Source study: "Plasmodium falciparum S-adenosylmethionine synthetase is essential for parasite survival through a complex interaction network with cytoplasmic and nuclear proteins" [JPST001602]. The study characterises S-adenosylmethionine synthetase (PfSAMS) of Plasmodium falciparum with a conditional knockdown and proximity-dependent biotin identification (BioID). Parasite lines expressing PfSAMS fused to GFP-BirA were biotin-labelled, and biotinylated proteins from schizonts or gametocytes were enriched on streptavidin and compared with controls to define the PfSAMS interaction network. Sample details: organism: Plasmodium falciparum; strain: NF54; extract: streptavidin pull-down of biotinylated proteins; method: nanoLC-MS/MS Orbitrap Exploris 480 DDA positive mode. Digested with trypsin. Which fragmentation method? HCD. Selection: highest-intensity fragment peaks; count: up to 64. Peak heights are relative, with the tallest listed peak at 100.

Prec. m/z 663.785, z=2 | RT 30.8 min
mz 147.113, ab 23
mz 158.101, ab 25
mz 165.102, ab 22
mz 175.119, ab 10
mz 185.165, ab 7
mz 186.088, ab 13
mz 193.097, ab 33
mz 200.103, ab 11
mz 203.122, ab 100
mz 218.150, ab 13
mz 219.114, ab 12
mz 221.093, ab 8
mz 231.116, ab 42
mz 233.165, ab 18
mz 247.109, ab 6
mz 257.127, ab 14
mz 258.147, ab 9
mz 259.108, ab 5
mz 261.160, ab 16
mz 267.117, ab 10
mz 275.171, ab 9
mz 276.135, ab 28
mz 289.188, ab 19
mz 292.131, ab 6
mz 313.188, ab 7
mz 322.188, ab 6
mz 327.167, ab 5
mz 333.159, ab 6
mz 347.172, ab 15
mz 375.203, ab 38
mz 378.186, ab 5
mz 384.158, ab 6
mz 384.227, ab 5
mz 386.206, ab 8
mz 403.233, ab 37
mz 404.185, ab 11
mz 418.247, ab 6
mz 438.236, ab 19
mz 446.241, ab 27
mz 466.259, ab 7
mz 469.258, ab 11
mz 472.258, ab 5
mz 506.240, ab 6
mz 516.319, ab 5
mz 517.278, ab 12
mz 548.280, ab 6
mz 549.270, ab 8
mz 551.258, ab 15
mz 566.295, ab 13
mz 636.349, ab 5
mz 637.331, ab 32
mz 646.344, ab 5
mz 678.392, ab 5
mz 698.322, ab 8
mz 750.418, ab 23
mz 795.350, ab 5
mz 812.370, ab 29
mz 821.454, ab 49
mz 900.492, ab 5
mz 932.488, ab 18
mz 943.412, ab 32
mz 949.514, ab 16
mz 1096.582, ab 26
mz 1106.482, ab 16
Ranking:
1. GYYMNNDFFR 99%
Matched intensity: 16%; Bonds covered: 7 of 9; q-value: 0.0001; Residues whose order the peaks leave open: G1-Y2, N6-D7
Annotation: y(1) at 175.119, a(2) at 193.097, b(2) at 221.093, y(2) at 322.188, b(3) at 384.158, y(3) at 469.258, y(5) at 698.322, y(6)-NH3 at 795.350, y(6) at 812.370, y(7) at 943.412, y(8) at 1106.482